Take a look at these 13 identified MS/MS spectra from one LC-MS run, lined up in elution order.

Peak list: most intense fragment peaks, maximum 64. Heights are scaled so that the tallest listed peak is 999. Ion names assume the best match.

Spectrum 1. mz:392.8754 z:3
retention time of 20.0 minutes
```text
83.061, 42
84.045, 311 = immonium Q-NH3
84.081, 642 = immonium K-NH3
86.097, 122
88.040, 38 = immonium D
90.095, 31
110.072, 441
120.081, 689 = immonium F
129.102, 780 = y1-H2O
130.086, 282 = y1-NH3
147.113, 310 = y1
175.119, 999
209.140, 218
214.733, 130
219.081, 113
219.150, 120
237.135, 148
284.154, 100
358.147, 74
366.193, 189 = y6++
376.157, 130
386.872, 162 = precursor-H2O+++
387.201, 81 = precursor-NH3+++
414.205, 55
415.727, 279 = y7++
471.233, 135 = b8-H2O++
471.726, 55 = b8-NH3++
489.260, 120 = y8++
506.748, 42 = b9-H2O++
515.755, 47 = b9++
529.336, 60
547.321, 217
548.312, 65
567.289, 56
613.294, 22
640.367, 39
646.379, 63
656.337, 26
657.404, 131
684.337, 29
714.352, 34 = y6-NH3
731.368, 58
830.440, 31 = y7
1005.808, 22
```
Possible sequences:
#1 QAFVQRDNAK (90%)
Theoretical neutral mass: 1175.6047 Da; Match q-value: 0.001; Species: Mus musculus

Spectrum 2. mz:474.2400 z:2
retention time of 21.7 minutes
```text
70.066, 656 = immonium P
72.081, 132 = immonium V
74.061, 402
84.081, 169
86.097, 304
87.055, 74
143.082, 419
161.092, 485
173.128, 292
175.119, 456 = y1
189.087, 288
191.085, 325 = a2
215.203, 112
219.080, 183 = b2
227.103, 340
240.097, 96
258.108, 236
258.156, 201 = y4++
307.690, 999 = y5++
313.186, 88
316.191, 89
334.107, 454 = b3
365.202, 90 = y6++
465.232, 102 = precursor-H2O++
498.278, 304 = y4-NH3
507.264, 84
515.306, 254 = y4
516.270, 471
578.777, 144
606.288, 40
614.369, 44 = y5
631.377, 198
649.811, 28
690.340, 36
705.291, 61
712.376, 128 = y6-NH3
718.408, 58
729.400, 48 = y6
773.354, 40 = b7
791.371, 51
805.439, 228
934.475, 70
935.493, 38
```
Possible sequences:
#1 SMDVPSRR (98%)
Theoretical neutral mass: 946.4654 Da; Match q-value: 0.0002; Species: Mus musculus

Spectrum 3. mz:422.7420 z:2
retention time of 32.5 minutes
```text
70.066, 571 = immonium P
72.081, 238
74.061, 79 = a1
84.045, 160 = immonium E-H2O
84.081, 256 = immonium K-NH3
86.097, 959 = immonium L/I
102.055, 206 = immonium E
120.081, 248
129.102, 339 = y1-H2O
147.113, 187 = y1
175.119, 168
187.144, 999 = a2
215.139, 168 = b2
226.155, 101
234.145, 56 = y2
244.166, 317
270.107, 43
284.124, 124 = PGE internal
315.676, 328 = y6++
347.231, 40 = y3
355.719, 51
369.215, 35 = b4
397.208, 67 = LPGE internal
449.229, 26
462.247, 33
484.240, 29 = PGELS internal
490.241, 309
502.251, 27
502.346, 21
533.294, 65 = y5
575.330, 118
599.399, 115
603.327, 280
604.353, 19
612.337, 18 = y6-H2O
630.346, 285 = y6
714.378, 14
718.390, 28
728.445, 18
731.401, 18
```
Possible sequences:
#1 TLPGELSK (99%)
Theoretical neutral mass: 843.4702 Da; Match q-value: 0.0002; Species: Mus musculus

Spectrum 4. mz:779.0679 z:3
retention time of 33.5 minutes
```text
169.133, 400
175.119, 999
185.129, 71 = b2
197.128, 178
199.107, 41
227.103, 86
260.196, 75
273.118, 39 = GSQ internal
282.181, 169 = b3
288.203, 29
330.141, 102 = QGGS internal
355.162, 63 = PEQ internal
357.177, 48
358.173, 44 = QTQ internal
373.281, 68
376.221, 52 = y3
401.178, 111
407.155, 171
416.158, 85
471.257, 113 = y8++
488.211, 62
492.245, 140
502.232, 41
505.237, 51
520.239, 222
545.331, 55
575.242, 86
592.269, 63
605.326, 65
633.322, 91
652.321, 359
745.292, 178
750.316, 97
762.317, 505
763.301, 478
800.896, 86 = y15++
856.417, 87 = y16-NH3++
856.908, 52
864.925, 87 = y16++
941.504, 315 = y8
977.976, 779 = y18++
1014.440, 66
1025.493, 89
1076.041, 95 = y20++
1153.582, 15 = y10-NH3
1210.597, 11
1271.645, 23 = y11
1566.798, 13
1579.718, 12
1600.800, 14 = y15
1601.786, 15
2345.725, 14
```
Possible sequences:
#1 ALPVPEQGGSQTQTPPQKDTQK (90%)
Theoretical neutral mass: 2334.1816 Da; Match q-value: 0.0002; Species: Mus musculus

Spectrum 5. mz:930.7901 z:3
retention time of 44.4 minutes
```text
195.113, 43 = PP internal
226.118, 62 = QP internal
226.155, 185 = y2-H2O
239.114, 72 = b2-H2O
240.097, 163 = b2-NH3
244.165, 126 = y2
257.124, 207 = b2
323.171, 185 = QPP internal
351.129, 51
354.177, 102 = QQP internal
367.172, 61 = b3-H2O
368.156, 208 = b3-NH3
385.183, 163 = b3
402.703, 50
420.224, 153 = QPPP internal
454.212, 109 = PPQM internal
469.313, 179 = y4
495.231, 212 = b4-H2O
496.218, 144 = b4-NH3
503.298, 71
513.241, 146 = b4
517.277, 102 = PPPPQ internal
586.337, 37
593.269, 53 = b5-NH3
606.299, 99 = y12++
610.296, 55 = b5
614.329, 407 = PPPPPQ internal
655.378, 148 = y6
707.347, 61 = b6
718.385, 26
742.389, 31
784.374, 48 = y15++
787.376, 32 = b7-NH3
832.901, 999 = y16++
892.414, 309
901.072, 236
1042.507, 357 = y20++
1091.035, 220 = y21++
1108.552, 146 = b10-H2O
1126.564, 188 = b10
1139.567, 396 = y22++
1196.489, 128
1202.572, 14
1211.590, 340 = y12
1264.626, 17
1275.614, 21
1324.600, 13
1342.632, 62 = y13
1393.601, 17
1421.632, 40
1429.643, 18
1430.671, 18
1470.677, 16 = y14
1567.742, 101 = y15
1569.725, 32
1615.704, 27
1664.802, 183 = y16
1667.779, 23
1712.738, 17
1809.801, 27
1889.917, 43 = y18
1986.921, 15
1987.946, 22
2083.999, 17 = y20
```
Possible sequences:
#1 QQQQPPPPPQPPQMPEGSADGEPKPK (99%)
Theoretical neutral mass: 2789.3443 Da; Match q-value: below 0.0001; Species: Mus musculus

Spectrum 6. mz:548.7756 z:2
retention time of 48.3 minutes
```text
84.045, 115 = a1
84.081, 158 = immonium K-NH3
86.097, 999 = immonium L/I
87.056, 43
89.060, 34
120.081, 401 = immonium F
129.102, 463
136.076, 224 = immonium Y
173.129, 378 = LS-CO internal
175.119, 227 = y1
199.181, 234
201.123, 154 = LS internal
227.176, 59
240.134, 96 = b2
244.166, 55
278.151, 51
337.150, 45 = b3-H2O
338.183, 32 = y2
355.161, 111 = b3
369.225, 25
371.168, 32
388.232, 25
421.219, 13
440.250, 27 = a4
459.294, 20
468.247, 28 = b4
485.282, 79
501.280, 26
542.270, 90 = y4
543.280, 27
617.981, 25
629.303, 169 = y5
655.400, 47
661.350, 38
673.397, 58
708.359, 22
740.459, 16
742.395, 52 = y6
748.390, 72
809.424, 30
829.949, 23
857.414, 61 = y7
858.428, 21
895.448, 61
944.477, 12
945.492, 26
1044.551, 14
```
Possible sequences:
#1 [Gln->pyro-Glu]-QKDLSGFYR (99%)
Theoretical neutral mass: 1095.5349 Da; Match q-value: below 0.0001; Species: Mus musculus

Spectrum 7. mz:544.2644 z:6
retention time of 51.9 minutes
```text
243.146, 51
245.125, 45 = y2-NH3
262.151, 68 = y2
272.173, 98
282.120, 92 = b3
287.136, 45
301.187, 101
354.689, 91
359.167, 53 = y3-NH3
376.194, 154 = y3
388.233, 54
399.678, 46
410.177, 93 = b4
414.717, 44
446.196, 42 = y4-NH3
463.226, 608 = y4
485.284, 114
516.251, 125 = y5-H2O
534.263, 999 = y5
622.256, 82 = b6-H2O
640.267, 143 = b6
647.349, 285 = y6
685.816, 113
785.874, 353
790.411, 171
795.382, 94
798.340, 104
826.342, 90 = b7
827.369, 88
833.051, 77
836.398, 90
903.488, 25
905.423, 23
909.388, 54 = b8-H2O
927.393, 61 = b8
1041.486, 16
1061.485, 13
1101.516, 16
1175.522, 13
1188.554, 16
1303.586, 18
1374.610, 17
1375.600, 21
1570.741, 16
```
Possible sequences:
#1 SGHQETWTPVADFTHHSHTASLSVLASNSR (90%)
Theoretical neutral mass: 3259.5395 Da; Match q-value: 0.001; Species: Mus musculus

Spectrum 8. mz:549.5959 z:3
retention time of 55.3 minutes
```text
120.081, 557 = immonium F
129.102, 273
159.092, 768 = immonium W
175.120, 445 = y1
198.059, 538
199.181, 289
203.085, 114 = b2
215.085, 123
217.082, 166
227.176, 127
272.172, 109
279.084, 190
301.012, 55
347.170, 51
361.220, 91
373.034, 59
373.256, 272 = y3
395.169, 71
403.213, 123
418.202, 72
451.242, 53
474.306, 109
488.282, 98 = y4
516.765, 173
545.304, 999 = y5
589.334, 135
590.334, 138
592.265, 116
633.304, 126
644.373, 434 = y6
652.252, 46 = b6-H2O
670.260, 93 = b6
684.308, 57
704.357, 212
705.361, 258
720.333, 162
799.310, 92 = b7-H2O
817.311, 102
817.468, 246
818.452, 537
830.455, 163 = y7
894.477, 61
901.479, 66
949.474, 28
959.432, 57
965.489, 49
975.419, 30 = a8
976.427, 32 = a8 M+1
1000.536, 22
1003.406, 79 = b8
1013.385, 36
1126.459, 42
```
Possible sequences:
#1 MAEHNSFWVGDVVR (99%)
Theoretical neutral mass: 1645.7671 Da; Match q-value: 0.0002
Another precursor seems to contribute: MM[Oxidation]LDDIVSR, charge 2, m/z 548.26; its peaks: 279.08 -> b2; 361.22 -> y3; 474.31 -> y4; 589.33 -> y5; 704.36 -> y6

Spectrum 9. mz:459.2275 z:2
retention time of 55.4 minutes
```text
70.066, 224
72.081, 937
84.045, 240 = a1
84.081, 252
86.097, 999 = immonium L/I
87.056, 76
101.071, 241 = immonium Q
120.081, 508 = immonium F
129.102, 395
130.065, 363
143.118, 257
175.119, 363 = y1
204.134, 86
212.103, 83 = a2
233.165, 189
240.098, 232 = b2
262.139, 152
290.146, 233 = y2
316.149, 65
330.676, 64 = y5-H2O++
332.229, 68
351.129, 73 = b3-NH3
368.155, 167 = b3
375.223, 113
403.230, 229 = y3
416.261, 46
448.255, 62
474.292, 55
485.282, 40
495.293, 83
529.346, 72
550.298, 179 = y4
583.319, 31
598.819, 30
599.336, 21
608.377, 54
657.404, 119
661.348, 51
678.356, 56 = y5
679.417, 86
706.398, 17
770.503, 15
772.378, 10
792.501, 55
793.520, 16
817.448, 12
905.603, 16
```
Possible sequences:
#1 [Gln->pyro-Glu]-QQQFLDR (99%)
Theoretical neutral mass: 916.4403 Da; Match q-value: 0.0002; Species: Mus musculus
Another precursor seems to contribute: VANVSLLALYKGK, charge 3, m/z 459.28; its peaks: 204.13 -> y2; 332.23 -> y3; 495.29 -> y4; 608.38 -> y5; 679.42 -> y6; 792.50 -> y7

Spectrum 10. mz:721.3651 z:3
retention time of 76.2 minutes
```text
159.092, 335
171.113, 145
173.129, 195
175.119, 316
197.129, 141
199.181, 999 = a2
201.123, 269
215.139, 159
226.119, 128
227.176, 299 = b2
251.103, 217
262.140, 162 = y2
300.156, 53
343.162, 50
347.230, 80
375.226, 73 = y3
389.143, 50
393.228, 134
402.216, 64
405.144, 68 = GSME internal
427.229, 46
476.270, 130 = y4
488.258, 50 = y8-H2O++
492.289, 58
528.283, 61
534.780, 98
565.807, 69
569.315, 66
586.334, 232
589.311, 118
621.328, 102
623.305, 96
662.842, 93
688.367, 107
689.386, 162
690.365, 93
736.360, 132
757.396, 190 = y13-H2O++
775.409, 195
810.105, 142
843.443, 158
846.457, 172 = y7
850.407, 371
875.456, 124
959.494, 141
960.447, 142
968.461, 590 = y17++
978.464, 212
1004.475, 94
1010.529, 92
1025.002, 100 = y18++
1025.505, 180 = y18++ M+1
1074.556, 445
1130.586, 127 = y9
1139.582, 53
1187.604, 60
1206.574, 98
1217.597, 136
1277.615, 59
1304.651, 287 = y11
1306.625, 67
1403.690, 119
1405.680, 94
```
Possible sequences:
#1 LLGSMEQVSSHFLEQTLDK (99%)
Theoretical neutral mass: 2161.0725 Da; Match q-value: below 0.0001; Species: Mus musculus

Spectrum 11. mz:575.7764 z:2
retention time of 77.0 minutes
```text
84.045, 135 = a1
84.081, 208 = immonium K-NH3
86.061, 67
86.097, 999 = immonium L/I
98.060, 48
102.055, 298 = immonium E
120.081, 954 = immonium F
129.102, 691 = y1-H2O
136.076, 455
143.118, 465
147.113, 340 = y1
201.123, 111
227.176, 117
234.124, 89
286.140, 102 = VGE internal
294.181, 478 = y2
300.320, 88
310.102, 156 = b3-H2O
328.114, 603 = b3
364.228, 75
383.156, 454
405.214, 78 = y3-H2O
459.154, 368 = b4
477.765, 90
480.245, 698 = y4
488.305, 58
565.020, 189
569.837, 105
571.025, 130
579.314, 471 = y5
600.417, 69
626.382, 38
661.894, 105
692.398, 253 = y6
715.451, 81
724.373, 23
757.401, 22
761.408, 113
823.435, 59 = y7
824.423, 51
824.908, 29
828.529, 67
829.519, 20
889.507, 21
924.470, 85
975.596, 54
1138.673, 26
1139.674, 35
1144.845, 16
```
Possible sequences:
#1 [Gln->pyro-Glu]-QSEMLVGEFK (99%)
Theoretical neutral mass: 1149.5376 Da; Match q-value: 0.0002; Species: Mus musculus

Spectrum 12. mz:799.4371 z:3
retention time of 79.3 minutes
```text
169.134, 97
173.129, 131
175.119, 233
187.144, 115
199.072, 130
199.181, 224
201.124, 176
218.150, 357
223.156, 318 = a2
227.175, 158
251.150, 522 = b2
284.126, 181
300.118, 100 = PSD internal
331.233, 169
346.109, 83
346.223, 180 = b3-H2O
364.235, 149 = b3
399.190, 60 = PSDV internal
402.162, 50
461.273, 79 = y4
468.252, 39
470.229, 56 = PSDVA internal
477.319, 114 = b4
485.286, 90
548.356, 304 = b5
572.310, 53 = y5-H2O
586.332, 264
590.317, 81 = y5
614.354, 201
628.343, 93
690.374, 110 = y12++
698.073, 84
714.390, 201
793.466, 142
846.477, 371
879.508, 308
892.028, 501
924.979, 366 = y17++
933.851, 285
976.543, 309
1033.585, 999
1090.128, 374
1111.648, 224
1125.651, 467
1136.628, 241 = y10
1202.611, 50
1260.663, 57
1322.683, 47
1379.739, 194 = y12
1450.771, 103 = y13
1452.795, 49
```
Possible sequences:
#1 HLLLAPSDVAGWGTFIKESVQK (90%)
Theoretical neutral mass: 2395.2900 Da; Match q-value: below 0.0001; Species: Mus musculus

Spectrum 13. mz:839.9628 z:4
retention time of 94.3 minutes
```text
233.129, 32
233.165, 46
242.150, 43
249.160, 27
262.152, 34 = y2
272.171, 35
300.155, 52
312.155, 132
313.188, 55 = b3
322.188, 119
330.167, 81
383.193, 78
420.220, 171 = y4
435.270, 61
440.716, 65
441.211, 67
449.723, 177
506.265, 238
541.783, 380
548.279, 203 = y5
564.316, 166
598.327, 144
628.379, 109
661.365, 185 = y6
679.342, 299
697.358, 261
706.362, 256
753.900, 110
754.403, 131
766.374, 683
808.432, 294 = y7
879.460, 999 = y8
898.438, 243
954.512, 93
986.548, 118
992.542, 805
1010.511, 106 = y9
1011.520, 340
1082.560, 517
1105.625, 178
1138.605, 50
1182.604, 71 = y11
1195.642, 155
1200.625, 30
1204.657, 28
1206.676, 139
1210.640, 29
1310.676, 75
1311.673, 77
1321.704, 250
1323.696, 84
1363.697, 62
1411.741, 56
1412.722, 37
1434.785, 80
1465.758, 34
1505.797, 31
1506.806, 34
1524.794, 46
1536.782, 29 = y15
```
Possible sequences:
#1 LAQALLEQGGLLTSSLPKPSAVTAMAFIQGTSR (90%)
Theoretical neutral mass: 3355.8174 Da; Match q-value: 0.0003; Species: Mus musculus
Another precursor seems to contribute: QVERANEALAIDTLLISDELFR, charge 3, m/z 839.45; its peaks: 322.19 -> y2; 435.27 -> y3; 564.32 -> y4; 679.34 -> y5; 766.37 -> y6; 898.44 -> b8; 992.54 -> y8; 1011.52 -> b9; 1082.56 -> b10; 1105.63 -> y9; 1195.64 -> b11; 1206.68 -> y10; 1310.68 -> b12; 1321.70 -> y11; 1434.79 -> y12

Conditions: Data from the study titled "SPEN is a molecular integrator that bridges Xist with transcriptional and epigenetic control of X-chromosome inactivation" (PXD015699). Organism of origin: Mus musculus. Conditions of this sample: material: nuclear extract; extract: GFP-trap immunoprecipitate. Digestion protease: trypsin. Run on Q Exactive HF-X, fragmented with HCD.